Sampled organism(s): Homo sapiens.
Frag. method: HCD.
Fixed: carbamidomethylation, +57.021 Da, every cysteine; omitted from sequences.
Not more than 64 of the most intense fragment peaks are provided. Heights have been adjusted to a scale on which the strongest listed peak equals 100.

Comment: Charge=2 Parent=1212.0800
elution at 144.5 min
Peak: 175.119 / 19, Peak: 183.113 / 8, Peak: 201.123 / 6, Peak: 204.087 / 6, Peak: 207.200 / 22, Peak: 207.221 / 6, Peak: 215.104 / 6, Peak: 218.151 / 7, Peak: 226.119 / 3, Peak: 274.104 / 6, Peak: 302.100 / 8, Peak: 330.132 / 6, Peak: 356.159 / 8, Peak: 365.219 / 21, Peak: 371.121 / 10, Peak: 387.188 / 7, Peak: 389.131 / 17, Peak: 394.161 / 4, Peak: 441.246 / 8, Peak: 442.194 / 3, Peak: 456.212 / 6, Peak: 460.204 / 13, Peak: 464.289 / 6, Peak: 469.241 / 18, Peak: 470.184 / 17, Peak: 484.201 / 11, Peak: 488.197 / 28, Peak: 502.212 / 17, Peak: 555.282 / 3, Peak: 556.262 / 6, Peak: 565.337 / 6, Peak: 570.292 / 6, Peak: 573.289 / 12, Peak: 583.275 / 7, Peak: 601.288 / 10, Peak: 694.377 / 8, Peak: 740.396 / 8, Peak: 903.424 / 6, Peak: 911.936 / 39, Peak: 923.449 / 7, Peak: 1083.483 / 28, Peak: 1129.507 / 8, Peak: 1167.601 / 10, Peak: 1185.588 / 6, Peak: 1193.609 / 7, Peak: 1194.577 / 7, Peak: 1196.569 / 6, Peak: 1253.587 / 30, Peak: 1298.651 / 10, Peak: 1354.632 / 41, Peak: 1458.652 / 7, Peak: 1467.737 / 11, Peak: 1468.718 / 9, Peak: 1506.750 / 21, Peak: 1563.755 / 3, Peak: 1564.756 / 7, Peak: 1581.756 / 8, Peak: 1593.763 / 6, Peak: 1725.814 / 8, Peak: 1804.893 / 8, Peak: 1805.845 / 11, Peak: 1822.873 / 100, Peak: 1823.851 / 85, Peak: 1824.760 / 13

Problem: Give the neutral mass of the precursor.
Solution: Computed: 2422.145 Da. Method: (m/z − 1.00728) × 2.

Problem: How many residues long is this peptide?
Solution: Peptide length = 23 residues.

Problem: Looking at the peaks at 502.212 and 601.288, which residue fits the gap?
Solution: For a gap of 99.076, the match is valine (V), with residue mass 99.068.

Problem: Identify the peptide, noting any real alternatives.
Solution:
- ISADDVPGSNITGICNDETVFAK - 99%

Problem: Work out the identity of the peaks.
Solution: 183.113 b2-H2O | 201.123 b2 | 215.104 int DV | 218.151 y2 | 274.104 int SAD | 302.100 int ADD | 330.132 int DDV | 356.159 int PGSN | 365.219 y3 | 387.188 b4 | 389.131 int SADD | 464.289 y4 | 469.241 int PGSNI | 484.201 b5-H2O | 502.212 b5 | 565.337 y5 | 570.292 int PGSNIT | 573.289 a6 | 583.275 b6-H2O | 601.288 b6 | 694.377 y6 | 903.424 y17-NH3++ | 911.936 y17++ | 923.449 y8 | 1083.483 y9 | 1196.569 y10 | 1253.587 y11 | 1354.632 y12 | 1563.755 y14-H2O | 1581.756 y14 | 1725.814 y16 | 1805.845 y17-NH3 | 1822.873 y17

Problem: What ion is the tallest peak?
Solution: m/z 1822.873 is identified as y17, representing the last 17 residues (PGSNITGICNDETVFAK), charge 1+.

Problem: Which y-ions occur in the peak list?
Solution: y2, y3, y4, y5, y6, y8, y9, y10, y11, y12, y14, y16 and y17.

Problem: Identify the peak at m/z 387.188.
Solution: Peak at m/z 387.188, assigned b4: the first 4 residues (ISAD), charge 1+.

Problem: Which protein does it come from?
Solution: Xanthine dehydrogenase/oxidase (XDH, P47989), residues 636 to 658.